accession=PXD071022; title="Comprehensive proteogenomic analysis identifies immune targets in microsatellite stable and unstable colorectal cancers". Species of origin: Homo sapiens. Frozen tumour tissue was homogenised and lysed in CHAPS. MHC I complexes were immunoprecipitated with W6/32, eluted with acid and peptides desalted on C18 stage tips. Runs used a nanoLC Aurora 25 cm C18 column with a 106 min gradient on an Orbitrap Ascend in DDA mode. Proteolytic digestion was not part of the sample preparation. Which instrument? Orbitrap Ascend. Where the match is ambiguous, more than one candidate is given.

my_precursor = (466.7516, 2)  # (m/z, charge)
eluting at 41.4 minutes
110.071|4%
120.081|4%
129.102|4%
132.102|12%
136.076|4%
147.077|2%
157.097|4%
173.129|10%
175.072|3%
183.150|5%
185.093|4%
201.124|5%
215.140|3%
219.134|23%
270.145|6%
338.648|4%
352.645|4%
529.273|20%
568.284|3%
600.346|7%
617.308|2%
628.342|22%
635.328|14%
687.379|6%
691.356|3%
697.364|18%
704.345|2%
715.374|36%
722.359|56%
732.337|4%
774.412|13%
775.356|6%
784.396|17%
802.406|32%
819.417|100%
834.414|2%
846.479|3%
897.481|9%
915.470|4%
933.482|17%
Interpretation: LPSGQRAGF (confidence 90%)
Modified residues: none
Elemental formula: C41H65N13O12
Mass error: +1.2 ppm
Explained intensity: 37%
Backbone bonds with an ion: 3 of 8
From protein: Protein strawberry notch homolog 2 (SBNO2, Q9Y2G9)
Protein positions: 266-274
Neutral mass: 931.489 Da
Identified fragments: 635.328 is y(6), 722.359 is y(7), 819.417 is y(8), 704.345 is y(7)-H2O, 183.150 is a(2), 120.081 is imm. F